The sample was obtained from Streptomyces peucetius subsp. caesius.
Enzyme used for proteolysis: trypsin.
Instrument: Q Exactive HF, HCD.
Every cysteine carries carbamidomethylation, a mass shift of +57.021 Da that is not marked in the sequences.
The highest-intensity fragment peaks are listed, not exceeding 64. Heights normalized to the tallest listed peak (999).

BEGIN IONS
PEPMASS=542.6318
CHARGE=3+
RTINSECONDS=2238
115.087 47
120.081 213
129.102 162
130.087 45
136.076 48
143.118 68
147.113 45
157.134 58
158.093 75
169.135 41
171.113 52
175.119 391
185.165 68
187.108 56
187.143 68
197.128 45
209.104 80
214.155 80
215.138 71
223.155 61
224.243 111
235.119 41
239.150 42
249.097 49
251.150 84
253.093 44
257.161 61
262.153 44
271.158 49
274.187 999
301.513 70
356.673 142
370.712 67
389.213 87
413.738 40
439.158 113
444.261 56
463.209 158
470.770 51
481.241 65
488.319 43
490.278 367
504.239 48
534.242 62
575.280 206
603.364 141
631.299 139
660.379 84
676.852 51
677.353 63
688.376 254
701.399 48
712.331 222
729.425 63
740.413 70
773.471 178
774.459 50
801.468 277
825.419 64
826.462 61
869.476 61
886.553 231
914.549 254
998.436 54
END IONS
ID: VRTSPFLLHADDVR (99%)
PTMs: none
Chemical formula: C72H116N22O21
Precursor mass error: +3.1 ppm
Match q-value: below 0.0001
Measured neutral mass: 1624.874 Da
Residues whose order the peaks leave open: V1-S4
Assignments:
- 175.12: y(1)
- 274.19: y(2)
- 389.21: y(3)
- 504.24: y(4)
- 575.28: y(5)
- 712.33: y(6)
- 356.67: y(6)++
- 825.42: y(7)
- 444.26: b(4)
- 271.16: b(5)++
- 688.38: b(6)
- 801.47: b(7)
- 914.55: b(8)
- 676.85: b(12)++
- 158.09: y(1)-NH3
- 257.16: y(2)-NH3
- 677.35: y(12)-NH3++
- 239.15: b(2)-NH3
- 120.08: b(2)-NH3++
- 262.15: b(5)-H2O++
- 660.38: a(6)
- 773.47: a(7)
- 886.55: a(8)
- 209.10: internal-HA
- 223.16: internal-LH-CO
- 251.15: internal-LH
- 439.16: internal-HADD